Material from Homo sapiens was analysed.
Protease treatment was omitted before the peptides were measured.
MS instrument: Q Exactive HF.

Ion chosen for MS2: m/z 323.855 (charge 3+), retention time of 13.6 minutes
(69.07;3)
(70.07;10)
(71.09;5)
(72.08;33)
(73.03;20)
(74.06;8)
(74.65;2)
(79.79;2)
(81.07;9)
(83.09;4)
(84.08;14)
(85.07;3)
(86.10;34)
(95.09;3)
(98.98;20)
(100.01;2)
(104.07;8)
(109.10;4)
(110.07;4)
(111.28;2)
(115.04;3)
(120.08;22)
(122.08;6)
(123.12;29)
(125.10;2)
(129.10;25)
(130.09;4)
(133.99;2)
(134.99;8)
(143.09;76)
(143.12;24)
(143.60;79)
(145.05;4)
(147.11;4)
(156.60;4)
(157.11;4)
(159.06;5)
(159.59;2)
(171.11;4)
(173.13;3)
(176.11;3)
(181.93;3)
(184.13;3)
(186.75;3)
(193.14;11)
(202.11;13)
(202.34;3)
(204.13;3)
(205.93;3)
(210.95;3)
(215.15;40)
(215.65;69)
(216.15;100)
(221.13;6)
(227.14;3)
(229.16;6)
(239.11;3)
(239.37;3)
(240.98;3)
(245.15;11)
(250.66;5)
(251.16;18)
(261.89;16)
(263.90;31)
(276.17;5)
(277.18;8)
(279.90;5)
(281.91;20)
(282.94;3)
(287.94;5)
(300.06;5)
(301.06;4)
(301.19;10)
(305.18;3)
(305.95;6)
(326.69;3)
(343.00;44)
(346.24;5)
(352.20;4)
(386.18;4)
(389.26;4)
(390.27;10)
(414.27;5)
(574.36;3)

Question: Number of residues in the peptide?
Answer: 9 amino acid residues.

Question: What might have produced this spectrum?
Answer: {"AVFTHLPGK": "very strong, 99%"}

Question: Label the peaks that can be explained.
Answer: 147.11 is y1; 74.06 is y1++; 204.13 is y2; 301.19 is y3; 414.27 is y4; 276.17 is y5++; 326.69 is y6++; 171.11 is b2; 129.10 is y1-H2O; 130.09 is y1-NH3; 143.12 is a2; 70.07 is imm. P; 72.08 is imm. V; 84.08 is imm. K-NH3; 86.10 is imm. L/I; 110.07 is imm. H; 120.08 is imm. F

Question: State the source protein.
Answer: Exocyst complex component 6B (EXOC6B, Q9Y2D4), residues 654 to 662.